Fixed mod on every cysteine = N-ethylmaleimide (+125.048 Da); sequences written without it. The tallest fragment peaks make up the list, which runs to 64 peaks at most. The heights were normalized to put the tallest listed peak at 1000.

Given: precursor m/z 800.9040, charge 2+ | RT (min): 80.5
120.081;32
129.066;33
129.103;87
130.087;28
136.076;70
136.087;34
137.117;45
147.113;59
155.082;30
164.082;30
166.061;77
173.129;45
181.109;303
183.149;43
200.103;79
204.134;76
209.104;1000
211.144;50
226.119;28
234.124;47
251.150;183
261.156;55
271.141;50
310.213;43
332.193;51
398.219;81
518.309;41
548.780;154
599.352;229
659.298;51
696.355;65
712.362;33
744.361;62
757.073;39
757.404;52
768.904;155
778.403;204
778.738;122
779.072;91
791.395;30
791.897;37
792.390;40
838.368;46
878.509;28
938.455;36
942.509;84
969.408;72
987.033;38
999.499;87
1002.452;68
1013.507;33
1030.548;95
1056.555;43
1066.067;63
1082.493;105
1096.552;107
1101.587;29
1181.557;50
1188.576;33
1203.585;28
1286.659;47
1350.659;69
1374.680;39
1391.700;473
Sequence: IHFM(ox)NPM(ox)VPGLAGGK
Estimated confidence: very high
Chemical formula: C71H113N19O19S2; Explained intensity: 29%; Backbone bonds with an ion: 10 of 14; Protein match: Tyrosine--tRNA ligase (TyrRS, Q9VV60)
Peak identities: 147.113 is y1; 204.134 is y2; 261.156 is y3; 332.193 is y4; 599.352 is y7; 942.509 is y10; 1056.555 is y11; 1203.585 is y12; 1350.659 is y13; 744.361 is y14++; 251.150 is b2; 398.219 is b3; 659.298 is b5; 1002.452 is b8; 129.103 is y1-H2O; 130.087 is y1-NH3; 878.509 is y10-CH4SO; 1286.659 is y13-CH4SO; 712.362 is y14-CH4SO++; 938.455 is b8-CH4SO; 768.904 is p-CH4SO++; 791.897 is p-H2O++; 792.390 is p-NH3++; 120.081 is imm F

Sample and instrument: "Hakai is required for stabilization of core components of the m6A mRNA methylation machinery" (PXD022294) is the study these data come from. The sample comes from Drosophila melanogaster. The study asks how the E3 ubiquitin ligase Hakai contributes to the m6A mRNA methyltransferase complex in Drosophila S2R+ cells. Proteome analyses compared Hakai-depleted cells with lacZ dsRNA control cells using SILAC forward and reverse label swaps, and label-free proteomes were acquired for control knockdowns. The sample: strain: S2R+; material: cells; silac mix: Hakai knockdown (heavy) vs lacZ control knockdown (light), forward. Proteins were proteolysed with trypsin. These are HCD spectra acquired on Q Exactive Plus.